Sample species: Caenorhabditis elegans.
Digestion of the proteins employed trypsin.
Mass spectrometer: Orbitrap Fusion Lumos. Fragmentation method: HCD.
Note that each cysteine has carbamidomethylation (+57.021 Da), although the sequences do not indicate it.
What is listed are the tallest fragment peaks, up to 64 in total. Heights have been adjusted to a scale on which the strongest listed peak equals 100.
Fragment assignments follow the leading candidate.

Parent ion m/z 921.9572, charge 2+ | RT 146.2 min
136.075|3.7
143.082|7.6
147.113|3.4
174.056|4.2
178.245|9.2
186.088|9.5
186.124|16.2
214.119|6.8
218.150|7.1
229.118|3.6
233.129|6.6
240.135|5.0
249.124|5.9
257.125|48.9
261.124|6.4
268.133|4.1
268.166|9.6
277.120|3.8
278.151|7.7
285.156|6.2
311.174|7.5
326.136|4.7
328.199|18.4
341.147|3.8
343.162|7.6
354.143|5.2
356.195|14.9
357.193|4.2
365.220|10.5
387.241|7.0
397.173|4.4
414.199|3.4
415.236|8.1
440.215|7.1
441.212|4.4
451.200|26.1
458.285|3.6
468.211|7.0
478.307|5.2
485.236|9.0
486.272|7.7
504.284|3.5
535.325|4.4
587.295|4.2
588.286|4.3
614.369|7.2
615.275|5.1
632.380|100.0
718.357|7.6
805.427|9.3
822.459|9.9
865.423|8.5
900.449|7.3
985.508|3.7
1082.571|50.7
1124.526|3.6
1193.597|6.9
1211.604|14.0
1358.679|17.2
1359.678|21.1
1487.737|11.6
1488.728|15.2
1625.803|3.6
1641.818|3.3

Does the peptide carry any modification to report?
Yes, this peptide carries oxidation to kynurenine on W10.

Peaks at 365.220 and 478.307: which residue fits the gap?
The gap is 113.087, which matches leucine or isoleucine (L/I), residue mass 113.084.

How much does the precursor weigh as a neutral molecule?
The neutral mass is 1841.900 Da, from (m/z − 1.00728) × 2.

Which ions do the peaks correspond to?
[(147.11, "y1"), (218.15, "y2"), (365.22, "y3"), (478.31, "y4"), (535.33, "y5"), (632.38, "y6"), (822.46, "y7"), (985.51, "y8"), (1082.57, "y9"), (1211.60, "y10"), (1358.68, "y11"), (1487.74, "y12"), (143.08, "b2"), (257.13, "b3"), (356.20, "b4"), (485.24, "b5"), (805.43, "y7-NH3"), (1193.60, "y10-H2O"), (468.21, "b5-NH3"), (615.28, "b6-NH3"), (328.20, "a4"), (186.09, "internal-AN"), (186.12, "internal-NV-CO"), (214.12, "internal-NV"), (229.12, "internal-VE"), (233.13, "internal-PY-CO"), (249.12, "internal-EF-CO"), (261.12, "internal-PY"), (268.17, "internal-PGL"), (277.12, "internal-EF"), (285.16, "internal-ANV"), (343.16, "internal-NVE"), (354.14, "internal-YW(kyn)"), (414.20, "internal-ANVE"), (415.24, "internal-PGLF"), (451.20, "internal-PYW(kyn)"), (486.27, "internal-PGLFA"), (718.36, "internal-PYW(kyn)PGL"), (136.08, "immonium Y"), (1359.68, "y11 isotope"), (1488.73, "y12 isotope")]

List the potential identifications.
* AANVEFEPYW(kyn)PGLFAK	0.90

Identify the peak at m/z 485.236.
The peak at m/z 485.236 is the ion b5, which here means the first 5 residues (AANVE), charge 1+.